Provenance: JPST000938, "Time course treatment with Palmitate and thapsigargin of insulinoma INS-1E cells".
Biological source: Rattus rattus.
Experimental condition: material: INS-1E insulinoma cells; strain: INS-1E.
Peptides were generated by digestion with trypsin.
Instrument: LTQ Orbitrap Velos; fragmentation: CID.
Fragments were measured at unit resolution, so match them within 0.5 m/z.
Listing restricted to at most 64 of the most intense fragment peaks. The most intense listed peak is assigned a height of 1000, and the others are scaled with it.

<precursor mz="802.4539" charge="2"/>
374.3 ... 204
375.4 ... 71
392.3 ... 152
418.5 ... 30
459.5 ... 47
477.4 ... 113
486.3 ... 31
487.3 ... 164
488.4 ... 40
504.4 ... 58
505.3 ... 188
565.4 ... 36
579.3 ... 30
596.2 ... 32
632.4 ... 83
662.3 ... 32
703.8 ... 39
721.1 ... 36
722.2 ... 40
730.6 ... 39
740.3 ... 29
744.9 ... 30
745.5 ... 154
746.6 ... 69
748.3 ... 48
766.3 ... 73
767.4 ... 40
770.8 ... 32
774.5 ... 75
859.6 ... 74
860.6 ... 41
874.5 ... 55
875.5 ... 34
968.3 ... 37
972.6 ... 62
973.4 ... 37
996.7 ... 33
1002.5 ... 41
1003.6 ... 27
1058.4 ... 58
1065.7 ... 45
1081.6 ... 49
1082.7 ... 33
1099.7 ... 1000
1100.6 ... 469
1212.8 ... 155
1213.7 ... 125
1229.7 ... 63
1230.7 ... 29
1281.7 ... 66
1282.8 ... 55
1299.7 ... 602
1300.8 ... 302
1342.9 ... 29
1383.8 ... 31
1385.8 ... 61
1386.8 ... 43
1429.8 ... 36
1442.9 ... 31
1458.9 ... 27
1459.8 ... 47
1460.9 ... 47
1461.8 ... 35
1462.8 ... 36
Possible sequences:
1) [iTRAQ8plex]-SLPQELQELSR, probability 99%
Chemical formula: C62[13C]7H118N19[15N]O23
Calculated mass: 1602.8884 Da
Precursor error: +3.0 ppm
Backbone bonds with an ion: 10 of 10
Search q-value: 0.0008
Annotated peaks: b1 = 392.3, a2 = 477.4, y4-H2O = 486.3, b2-H2O or y4-NH3 = 487.3, y4 = 504.4, b2 = 505.3, y5 = 632.4, b4 = 730.6, y6 = 745.5, y6 13C = 746.6, b5 = 859.6, b5 13C = 860.6, y7 = 874.5, y7 13C = 875.5, b6 = 972.6, b6 13C = 973.4, y8 = 1002.5, y8 13C = 1003.6, y9-H2O = 1081.6, y9 = 1099.7, y10 = 1212.8, y10 13C = 1213.7, b8 = 1229.7, b8 13C = 1230.7, b9 = 1342.9, b10 = 1429.8